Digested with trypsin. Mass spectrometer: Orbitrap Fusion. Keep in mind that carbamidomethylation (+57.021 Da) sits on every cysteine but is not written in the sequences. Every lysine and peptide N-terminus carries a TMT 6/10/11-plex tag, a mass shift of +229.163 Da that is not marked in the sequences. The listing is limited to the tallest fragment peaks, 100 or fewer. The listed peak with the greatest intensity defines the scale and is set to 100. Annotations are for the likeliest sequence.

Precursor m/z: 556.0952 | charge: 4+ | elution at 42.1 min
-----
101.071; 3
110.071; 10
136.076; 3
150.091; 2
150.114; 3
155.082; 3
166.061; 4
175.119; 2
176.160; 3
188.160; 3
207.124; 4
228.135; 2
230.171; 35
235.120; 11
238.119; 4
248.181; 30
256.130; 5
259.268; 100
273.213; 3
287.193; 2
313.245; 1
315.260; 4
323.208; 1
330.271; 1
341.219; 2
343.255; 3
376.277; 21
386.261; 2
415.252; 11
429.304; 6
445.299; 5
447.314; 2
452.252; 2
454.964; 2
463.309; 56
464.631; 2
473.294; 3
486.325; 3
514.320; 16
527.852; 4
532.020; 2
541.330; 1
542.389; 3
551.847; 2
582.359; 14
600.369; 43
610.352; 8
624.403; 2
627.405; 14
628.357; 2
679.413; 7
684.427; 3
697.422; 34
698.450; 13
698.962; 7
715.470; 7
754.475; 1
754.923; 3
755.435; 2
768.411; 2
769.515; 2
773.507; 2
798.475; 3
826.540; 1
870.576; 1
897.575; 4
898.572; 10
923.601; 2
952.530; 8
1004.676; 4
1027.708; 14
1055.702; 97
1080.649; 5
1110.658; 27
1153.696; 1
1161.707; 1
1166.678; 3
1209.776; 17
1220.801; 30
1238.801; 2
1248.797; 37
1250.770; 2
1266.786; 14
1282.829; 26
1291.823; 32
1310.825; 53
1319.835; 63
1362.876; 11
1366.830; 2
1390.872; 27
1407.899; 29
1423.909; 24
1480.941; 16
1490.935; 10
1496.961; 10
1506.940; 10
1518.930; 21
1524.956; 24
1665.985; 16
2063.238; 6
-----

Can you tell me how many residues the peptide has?
The peptide is 15 residues long.

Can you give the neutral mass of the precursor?
The expression (m/z − 1.00728) × 4 evaluates to 2220.352 Da.

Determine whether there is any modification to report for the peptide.
Nope.

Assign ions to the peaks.
376.277  y1 +K
463.309  y2 +S
600.369  y3 +H
697.422  y4 +P
798.475  y5 +T
1166.678  y9
287.193  b1 +G
415.252  b2 +Q
514.320  b3 +V
627.405  b4 +L
1055.702  b6 +AK
1209.776  b8 +PG
1310.825  b9 +T
1423.909  b10 +I
1524.956  b11 +T
445.299  y2-H2O
582.359  y3-H2O
679.413  y4-H2O
1506.940  b11-H2O
754.475  b11-NH3++
486.325  a3
1027.708  a6
1282.829  a9
1496.961  a11
551.847  p-NH3++++
238.119  PGT-H2O internal
256.130  PGT internal
341.219  QVL internal
542.389  LAK internal
101.071  Imm-Q
110.071  Imm-H
230.171  whole tag

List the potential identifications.
GQVLAKPGTITPHSK
Match confidence: near certain

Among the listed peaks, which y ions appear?
y1, y2, y3, y4, y5 and y9.

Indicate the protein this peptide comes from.
Elongation factor Tu (tuf, P33166), residues 292 to 306.

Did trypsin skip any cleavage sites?
Missed cleavages: none.

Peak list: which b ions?
b1, b2, b3, b4, b6, b8, b9, b10 and b11.